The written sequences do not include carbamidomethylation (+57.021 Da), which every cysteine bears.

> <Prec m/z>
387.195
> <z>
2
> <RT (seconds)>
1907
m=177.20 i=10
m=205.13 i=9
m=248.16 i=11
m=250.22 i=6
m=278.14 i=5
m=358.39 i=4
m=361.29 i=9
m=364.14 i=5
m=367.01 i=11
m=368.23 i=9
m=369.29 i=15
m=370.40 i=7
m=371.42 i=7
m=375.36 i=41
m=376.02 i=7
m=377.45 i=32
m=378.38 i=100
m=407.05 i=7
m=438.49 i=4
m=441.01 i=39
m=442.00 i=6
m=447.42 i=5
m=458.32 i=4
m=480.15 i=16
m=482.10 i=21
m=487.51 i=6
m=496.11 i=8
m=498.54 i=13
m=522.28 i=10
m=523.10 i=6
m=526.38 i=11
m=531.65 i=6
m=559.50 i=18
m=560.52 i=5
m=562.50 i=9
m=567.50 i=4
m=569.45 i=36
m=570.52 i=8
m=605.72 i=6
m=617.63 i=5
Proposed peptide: GFSFSTK
Est. probability: 90%
Other possibilities: none in contention
PTMs: none | Monoisotopic mass: 772.3756 Da | Backbone bonds with an ion: 3 of 6 | From protein: DNA-directed RNA polymerase subunit beta' (rpoC, Q6MRX5) | Location: 702-708 | Observed mass: 772.375 Da | Termini: one end was not made by the enzyme | Residues whose order the peaks leave open: G1-F2, F4-S5, T6-K7
Labelled peaks: 177.20 -> a2; 205.13 -> b2; 248.16 -> y2; 378.38 -> parent-H2O^2; 482.10 -> y4; 526.38 -> b5; 569.45 -> y5; 570.52 -> y5 M+1

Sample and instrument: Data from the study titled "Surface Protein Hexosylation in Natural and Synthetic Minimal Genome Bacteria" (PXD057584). Species in the dataset: Mycoplasmoides genitalium G37 and Mycoplasma mycoides subsp. capri str. GM12. Conditions of this sample: strain: JCVI-Syn3A; material: membrane-enriched cell fraction; genotype: synthetic minimal genome; medium: SP4 medium with 3 mg/mL maltose; time: stationary phase; extract: trypsin/Lys-C digest, C18 cleanup. Digested with trypsin. The spectra were recorded on LTQ Orbitrap Velos Pro. MS2 resolution: low (0.5 m/z tolerance).